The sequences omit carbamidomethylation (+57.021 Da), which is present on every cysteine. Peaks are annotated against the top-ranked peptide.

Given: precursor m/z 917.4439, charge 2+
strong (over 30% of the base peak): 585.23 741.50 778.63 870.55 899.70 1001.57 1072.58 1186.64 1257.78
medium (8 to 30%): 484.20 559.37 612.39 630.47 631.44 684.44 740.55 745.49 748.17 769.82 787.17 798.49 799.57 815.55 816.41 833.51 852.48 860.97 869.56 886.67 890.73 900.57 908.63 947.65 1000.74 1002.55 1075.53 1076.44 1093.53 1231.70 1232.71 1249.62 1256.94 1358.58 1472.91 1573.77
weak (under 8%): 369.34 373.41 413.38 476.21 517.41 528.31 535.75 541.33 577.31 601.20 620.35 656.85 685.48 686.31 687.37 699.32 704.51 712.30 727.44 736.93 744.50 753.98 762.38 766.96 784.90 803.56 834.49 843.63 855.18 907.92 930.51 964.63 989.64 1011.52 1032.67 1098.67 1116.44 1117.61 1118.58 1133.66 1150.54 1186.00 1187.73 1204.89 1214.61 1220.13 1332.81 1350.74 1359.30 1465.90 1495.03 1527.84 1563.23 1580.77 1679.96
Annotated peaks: 369.34 [y(3) +DVK(+8)], 484.20 [y(4) +D], 585.23 [y(5) +T], 684.44 [y(6) +V], 741.50 [y(7) +G], 870.55 [y(8) +E], 1001.57 [y(9) +M], 1072.58 [y(10) +A], 1186.64 [y(11) +N], 1257.78 [y(12) +A], 1358.58 [y(13) +T], 1472.91 [y(14) +N], 736.93 [y(14)^2], 1573.77 [y(15) +T], 860.97 [y(16)^2 +F], 476.21 [b(4)], 577.31 [b(5) +T], 762.38 [b(7) +AN], 833.51 [b(8) +A], 964.63 [b(9) +M], 1093.53 [b(10) +E], 1150.54 [b(11) +G], 1249.62 [b(12) +V], 1350.74 [b(13) +T], 1580.77 [b(15) +DD], 1679.96 [b(16) +V], 778.63 [y(15)-H2O^2], 559.37 [b(5)-H2O], 630.47 [b(6)-H2O], 744.50 [b(7)-H2O], 745.49 [b(7)-NH3], 815.55 [b(8)-H2O], 816.41 [b(8)-NH3], 1075.53 [b(10)-H2O], 1133.66 [b(11)-NH3], 1231.70 [b(12)-H2O], 1332.81 [b(13)-H2O], 908.63 [precursor-H2O^2], 685.48 [y(6) 13C], 834.49 [b(8) 13C], 1002.55 [y(9) 13C], 1187.73 [y(11) 13C], 1232.71 [b(12)-H2O 13C]
Candidate: IFTNTANAMEGVTDDVK(+8)
How sure: very strong, 99%
Modifications: a heavy SILAC label on K17; Molecular formula: C71[13C]6H124N18[15N]2O29S; Calculated mass: 1832.8706 Da; Matched intensity: 64%; Backbone bonds with an ion: 16 of 16; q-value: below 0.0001; Residues whose order the peaks leave open: none

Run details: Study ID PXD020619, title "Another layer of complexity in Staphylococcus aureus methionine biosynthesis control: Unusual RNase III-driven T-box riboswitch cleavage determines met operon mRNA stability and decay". The material is from Staphylococcus aureus subsp. aureus str. Newman. Cleavage enzyme: trypsin. These are CID spectra. Fragment tolerance: 0.5 m/z.